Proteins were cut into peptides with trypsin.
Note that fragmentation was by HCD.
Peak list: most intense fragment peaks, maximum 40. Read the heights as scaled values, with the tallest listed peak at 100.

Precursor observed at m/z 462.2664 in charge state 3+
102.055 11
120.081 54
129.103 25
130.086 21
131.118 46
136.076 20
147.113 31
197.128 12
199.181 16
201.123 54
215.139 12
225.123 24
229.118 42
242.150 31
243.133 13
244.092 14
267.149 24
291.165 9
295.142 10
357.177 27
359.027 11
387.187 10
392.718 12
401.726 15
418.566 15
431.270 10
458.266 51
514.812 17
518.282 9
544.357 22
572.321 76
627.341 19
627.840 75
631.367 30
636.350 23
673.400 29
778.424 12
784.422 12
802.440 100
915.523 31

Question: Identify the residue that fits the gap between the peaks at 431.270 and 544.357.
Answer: The peaks are 113.087 apart, matching leucine or isoleucine (L/I) with residue mass 113.084.

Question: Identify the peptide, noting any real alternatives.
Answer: LQDLIEEIRGAK
ID confidence: 0.99

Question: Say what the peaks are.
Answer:
y7 802.44
y10²⁺ 572.32
y11-NH3²⁺ 627.84
y2-NH3 201.12
y8²⁺ 458.27
int(DL) 229.12
b2 242.15
y1 147.11
y8 915.52
y6 673.40
b3 357.18
y1-H2O 129.10
b2-NH3 225.12
y11²⁺ 636.35
y5 544.36
y1-NH3 130.09
y11-H2O²⁺ 627.34
y9²⁺ 514.81
y7²⁺ 401.73
int(QD) 244.09
int(IE) 243.13
y7-H2O 784.42
y7-H2O²⁺ 392.72
int(IE-CO) 215.14
immonium E 102.06
y4 431.27